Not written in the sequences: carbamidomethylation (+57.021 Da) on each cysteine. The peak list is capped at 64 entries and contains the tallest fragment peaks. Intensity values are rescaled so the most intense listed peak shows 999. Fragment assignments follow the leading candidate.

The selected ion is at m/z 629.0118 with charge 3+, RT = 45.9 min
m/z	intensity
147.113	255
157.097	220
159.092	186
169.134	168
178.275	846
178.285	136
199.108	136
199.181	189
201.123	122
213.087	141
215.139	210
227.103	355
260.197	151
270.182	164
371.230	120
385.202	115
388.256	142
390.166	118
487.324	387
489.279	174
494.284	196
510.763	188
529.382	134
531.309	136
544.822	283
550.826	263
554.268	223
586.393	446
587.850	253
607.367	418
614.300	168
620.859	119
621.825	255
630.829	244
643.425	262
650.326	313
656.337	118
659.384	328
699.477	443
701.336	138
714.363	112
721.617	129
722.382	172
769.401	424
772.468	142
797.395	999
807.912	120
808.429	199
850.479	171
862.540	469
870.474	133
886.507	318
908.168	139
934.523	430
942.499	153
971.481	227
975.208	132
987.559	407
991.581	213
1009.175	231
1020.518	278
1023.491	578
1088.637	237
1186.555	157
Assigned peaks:
y1 +K	147.113
y2 +I	260.197
y3 +Q	388.256
y4 +V	487.324
y5 +V	586.393
y6 +L	699.477
y7 +Y	862.540
y8 +E	991.581
y9 +P	1088.637
y9^2+	544.822
b6	650.326
b7 +F	797.395
b9 +PE	1023.491
b10 +Y	1186.555
y3-NH3	371.230
a7	769.401
PEY internal	390.166
First choice: TSRFASFPEYLVVQIK 99%
Formula: C89H137N21O24 | Calculated monoisotopic mass: 1884.0145 Da | Error: -0.5 ppm | Share of listed intensity explained: 36% | Bond coverage: 10 of 15 | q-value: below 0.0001 | Neutral mass: 1884.014 Da

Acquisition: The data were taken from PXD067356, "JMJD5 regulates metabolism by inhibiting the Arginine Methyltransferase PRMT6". Species listed for the study: Homo sapiens and Mus musculus. Sample conditions: genotype: JMJD5 wild type. Digestion of the proteins employed trypsin. Spectra were recorded on Orbitrap Fusion Lumos using HCD fragmentation.